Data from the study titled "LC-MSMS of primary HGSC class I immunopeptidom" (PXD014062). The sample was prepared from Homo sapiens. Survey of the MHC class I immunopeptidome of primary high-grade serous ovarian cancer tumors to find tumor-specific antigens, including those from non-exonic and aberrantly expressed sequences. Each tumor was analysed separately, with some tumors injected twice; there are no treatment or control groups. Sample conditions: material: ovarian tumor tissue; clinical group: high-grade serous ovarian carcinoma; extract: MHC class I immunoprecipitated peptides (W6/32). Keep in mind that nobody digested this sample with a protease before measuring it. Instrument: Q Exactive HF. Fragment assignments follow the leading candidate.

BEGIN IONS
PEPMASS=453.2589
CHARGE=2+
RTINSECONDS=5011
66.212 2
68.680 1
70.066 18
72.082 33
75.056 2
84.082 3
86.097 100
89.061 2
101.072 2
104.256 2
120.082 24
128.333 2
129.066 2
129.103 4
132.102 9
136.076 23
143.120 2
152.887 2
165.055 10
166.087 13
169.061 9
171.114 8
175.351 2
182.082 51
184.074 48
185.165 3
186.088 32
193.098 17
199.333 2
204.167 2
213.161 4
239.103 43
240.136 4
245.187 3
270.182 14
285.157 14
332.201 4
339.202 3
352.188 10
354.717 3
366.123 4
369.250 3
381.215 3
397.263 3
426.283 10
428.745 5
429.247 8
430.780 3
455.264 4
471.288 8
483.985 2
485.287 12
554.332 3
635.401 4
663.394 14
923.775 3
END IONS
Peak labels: {"72.082": "Imm-V", "86.097": "Imm-L/I", "101.072": "Imm-Q", "136.076": "Imm-Y", "143.120": "internal-LG-CO", "169.061": "b2-NH3", "171.114": "internal-LG", "182.082": "y1", "185.165": "internal-VL-CO", "186.088": "b2", "213.161": "internal-VL", "239.103": "y2", "270.182": "internal-VLG", "285.157": "b3", "352.188": "y3", "369.250": "internal-VLGV", "381.215": "b4-NH3", "455.264": "b5", "554.332": "b6"}
Top hit: GQVLGVIGY
Confidence: confident
PTMs: none
Elemental formula: C42H68N10O12
Theoretical neutral mass: 904.5018 Da
Intensity explained: 58%
Bonds covered: 6 of 8
Observed mass: 904.503 Da
Order not fixed by the main ion series: G1-Q2, L4-G5